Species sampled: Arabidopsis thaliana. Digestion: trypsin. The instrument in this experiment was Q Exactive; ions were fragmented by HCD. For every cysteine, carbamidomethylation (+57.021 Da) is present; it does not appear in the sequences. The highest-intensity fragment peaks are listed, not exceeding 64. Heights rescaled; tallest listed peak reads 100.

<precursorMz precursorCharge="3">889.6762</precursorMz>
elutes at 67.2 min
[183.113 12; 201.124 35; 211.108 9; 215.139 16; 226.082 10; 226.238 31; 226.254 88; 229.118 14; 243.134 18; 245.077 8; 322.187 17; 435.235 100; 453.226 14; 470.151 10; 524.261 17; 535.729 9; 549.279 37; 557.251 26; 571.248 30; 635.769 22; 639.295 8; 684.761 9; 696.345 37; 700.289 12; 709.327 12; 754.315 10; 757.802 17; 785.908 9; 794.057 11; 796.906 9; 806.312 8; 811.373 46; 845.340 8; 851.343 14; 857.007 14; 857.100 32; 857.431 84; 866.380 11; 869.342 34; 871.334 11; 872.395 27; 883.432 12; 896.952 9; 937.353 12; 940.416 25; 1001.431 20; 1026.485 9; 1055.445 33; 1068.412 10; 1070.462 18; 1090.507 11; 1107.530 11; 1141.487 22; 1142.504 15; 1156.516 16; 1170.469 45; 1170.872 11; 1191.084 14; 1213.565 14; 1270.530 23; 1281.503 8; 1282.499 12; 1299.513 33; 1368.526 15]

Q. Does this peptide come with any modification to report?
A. Yes. What should be reported: phosphorylation on S10.

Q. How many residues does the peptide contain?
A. Its length is 22 residues.

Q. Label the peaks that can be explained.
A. {"y3": 435.235, "y4": 549.279, "y5": 696.345, "y6": 811.373, "y7": 940.416, "y8": 1055.445, "y9": 1170.469, "y10": 1299.513, "b7": 709.327, "b8": 872.395, "b9": 1001.431, "b12++": 684.761, "y10-H2O": 1281.503, "b10-H3PO4": 1070.462, "b10-H3PO4++": 535.729, "b11-H3PO4": 1141.487, "b11-H3PO4++": 571.248, "b12-H3PO4": 1270.530, "b12-H3PO4++": 635.769, "b13-H3PO4++": 700.289, "b14-H3PO4++": 757.802, "b17-H3PO4++": 937.353, "internal-ED": 245.077, "y10-H2O iso1": 1282.499}

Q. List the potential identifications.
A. LASDHANYES(+79.97)AEEDDEDFNPYR (confidence 0.95)

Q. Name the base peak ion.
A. Ion: y3. m/z: 435.235. Corresponds to the last 3 residues (PYR), charge 1+.

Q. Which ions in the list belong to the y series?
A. y3, y4, y5, y6, y7, y8, y9 and y10.

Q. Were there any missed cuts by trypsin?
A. No missed sites.

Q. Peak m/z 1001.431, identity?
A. m/z 1001.431 is identified as b9, representing the first 9 residues (LASDHANYE), charge 1+.